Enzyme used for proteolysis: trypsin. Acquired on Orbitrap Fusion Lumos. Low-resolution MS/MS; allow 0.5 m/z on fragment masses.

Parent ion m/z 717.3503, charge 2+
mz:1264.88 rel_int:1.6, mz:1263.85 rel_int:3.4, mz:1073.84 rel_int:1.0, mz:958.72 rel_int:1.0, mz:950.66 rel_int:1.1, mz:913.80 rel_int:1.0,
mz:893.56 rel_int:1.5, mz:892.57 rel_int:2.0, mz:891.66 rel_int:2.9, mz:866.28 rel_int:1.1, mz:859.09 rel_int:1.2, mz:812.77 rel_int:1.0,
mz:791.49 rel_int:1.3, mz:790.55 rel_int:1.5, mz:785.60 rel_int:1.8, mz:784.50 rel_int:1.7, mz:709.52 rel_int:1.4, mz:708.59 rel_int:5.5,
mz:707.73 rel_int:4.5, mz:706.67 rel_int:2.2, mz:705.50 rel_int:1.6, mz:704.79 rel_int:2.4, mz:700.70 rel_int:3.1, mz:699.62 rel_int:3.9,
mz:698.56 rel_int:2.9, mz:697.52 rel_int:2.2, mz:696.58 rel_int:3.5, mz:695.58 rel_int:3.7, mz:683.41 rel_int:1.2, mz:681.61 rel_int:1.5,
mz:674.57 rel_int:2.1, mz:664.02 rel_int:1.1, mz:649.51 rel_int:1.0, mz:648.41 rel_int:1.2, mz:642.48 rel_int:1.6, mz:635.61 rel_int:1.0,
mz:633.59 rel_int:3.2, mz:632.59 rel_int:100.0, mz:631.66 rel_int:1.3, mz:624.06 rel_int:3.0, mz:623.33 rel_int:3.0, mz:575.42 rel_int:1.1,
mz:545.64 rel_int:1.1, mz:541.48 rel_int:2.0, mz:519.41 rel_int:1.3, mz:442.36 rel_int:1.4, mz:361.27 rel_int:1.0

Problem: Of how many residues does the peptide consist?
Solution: The peptide has 13 residues.

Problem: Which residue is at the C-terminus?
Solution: That is arginine (R).

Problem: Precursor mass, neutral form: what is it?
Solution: 1432.686 Da, calculated as (m/z − 1.00728) × 2.

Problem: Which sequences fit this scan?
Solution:
1) AVPTDFEVVDGER 99%

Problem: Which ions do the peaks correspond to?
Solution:
- 632.59: y11++
- 623.33: y11-H2O++
- 674.57: y6+

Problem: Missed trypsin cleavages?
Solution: No site was missed.